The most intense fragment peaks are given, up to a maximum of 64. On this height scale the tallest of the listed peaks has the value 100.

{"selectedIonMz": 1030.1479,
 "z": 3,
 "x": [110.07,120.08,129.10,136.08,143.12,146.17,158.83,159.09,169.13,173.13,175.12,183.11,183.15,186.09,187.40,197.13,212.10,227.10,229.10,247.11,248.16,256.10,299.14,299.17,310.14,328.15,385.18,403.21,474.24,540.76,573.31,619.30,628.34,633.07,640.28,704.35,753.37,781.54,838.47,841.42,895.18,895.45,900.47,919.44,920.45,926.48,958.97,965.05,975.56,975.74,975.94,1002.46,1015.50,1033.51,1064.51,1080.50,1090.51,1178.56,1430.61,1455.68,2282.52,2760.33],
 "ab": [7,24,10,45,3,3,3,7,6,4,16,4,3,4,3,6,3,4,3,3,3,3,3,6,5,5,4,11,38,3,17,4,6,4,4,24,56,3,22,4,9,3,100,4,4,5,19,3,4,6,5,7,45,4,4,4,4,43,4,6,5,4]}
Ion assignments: 110.07 [imm H], 120.08 [imm F], 136.08 [imm Y], 159.09 [imm W], 169.13 [internal-PV-CO], 175.12 [y1], 186.09 [internal-AGG], 197.13 [internal-PV], 227.10 [internal-PE], 310.14 [internal-PET-H2O], 328.15 [internal-PET], 403.21 [y4], 474.24 [y5], 540.76 [b9++], 573.31 [y6], 640.28 [b5], 704.35 [y7], 753.37 [b6], 900.47 [y9], 1015.50 [y10], 1080.50 [b9], 1178.56 [y11], 1455.68 [y14]
First choice: TTHWNLPETVGYSFGGYYDPVMVAGGNR
ID confidence: good, 90%
Chemical formula: C140H198N36O42S; Precursor mass error: +1.1 ppm; Matched intensity: 71%; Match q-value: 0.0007; Protein: Zinc finger protein 2, putative (Tb03.27F10.800, Q57WV5); Order taken from the database: T1-N5, P7-T9, V10-F14, G15-Y17, P20-V21, G25-N27

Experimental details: Species of origin: Trypanosoma brucei. BioID streptavidin enrichment; short SDS-PAGE single band, reduction, alkylation, in-gel trypsin digest; nanoLC C18 108 min gradient on Q Exactive, positive mode, top-12 data-dependent HCD. Sample details: material: cells; time: bloodstream form. Proteins were proteolysed with trypsin. Instrument used: Q Exactive. Fragment m/z values are singly charged equivalents where a charge could be assigned, and as recorded otherwise.